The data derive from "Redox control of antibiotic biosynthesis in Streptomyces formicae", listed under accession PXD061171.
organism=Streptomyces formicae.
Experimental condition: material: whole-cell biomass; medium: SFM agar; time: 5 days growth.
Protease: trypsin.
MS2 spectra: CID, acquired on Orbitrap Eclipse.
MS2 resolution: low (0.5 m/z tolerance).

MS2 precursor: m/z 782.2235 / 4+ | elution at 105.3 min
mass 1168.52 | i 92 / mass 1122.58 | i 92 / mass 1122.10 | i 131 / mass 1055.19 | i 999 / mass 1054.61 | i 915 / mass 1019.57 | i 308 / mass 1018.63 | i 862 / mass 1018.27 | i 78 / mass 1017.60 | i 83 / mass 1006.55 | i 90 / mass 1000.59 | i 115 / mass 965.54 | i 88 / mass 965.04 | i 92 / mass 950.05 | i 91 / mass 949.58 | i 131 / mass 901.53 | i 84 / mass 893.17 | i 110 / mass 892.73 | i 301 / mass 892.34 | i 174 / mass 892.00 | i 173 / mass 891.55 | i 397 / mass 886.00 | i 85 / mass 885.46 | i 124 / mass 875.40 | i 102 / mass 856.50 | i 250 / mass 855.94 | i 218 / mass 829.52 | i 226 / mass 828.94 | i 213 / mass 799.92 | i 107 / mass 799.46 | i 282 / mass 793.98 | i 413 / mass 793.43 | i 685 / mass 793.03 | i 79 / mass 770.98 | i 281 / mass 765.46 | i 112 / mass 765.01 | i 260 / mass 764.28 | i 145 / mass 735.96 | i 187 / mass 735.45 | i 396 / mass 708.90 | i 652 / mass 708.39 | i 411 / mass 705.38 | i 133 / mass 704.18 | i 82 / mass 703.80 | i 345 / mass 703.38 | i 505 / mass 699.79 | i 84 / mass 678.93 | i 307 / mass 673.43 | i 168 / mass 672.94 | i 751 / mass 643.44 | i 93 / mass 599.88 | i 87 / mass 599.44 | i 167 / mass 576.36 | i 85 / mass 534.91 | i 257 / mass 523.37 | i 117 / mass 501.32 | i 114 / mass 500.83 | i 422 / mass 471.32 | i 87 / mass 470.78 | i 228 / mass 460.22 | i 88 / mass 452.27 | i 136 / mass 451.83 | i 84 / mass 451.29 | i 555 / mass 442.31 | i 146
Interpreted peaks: y1 +K(tmtpro) at 451.29; y4 2+ +QGK(tmtpro) at 534.91; y5 2+ +E at 599.44; y6 2+ +F at 672.94; y7 2+ +A at 708.39; y9 2+ +GI at 793.43; y11 2+ +LA at 885.46; y13 2+ +GA at 949.58; y15 2+ +PL at 1054.61; y15 3+ at 703.80; b3 +(tmtpro)-TLG at 576.36; b4 +E at 705.38; b7 +LTV at 1018.63; b11 2+ at 678.93; b12 2+ +L at 735.45; b13 2+ +A at 770.98; b14 2+ +G at 799.46; b15 2+ +I at 855.94; b16 2+ +A at 891.55; b17 2+ +F at 965.04; b20 2+ +EQG at 1122.10; b2-H2O at 501.32; b6-H2O at 901.53; b7-H2O at 1000.59; b7 13C at 1019.57
Sequence: (tmtpro)-TLGELTVPLGALAGIAFEQGK(tmtpro)K(tmtpro)
Assignment confidence: 0.99
Modifications: a TMTpro tag on the N-terminus, a TMTpro tag on K21 and a TMTpro tag on K22
Elemental formula: C125[13C]21H244N28[15N]6O39
Monoisotopic mass: 3124.8682 Da
Mass error: -1.0 ppm
Bonds covered: 14 of 21
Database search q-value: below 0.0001
From protein: Tat pathway signal sequence domain protein (KY5_2926, A0A291Q935)
Protein positions: 34-55
Residues whose order the peaks leave open: T1-G3, L5-V7, P8-L9, G10-A11, Q19-G20